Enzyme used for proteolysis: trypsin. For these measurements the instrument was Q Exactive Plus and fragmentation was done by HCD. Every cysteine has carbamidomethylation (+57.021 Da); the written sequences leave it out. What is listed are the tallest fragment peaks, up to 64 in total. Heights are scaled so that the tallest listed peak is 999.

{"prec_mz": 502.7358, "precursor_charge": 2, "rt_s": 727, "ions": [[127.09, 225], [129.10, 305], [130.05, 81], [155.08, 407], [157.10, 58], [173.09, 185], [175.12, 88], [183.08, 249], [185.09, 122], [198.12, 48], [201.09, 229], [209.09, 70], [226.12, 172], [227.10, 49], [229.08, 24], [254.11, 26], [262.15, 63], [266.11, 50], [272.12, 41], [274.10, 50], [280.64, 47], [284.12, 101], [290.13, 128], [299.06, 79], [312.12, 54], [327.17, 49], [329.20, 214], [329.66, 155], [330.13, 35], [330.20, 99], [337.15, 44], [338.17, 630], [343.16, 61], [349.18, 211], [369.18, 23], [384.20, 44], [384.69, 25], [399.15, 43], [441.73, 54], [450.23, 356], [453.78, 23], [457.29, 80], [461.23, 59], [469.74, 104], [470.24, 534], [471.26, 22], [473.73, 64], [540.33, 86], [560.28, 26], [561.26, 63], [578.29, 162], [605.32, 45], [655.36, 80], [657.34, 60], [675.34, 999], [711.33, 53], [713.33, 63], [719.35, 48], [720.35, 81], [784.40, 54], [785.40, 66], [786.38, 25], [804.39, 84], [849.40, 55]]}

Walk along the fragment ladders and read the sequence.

Converting the precursor at m/z 502.7358 (2+) to neutral mass gives 1003.457 Da.

Starting from water plus a proton (19.018), the y series reads from the C-terminus:
y1 175.12: +156.10 = R
y2 262.15: +87.03 = S
y3 349.18: +87.03 = S
y4 450.23: +101.05 = T
y5 578.29: +128.06 = Q
y6 675.34: +97.05 = P
y7 804.39: +129.05 = E
The gap from the last y ion to the whole peptide (MH+) is 200.07, which corresponds to a gap (could be A + E, in either order)

We read the b series from the N-terminus, starting from a proton (1.007):
b2 201.09: +200.08 = a gap (could be A + E, in either order)
b3 330.13: +129.04 = E

Putting the steps together: [200.08 Da]EPQTSSR. This is not a full sequence.

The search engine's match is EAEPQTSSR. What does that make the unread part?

Gap 200.08 -> EA (200.080)
Calculated mass 1003.457 Da; observed 1003.457 Da.

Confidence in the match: firm, 99%
Peak assignments: y6 675.34 | y6++ 338.17 | y4 450.23 | b2-H2O 183.08 | b2 201.09 | y3 349.18 | a2 173.09 | PQ internal 226.12 | y5 578.29 | y6-NH3++ 329.66 | y1 175.12 | y7 804.39 | EP-H2O internal 209.09 | y5-NH3 561.26 | y2 262.15 | y6-H2O 657.34 | b3-H2O 312.12 | PQT internal 327.17 | EP internal 227.10 | PQ-CO internal 198.12 | y5-H2O++ 280.64 | b3 330.13 | y5-H2O 560.28 | y7-H2O 786.38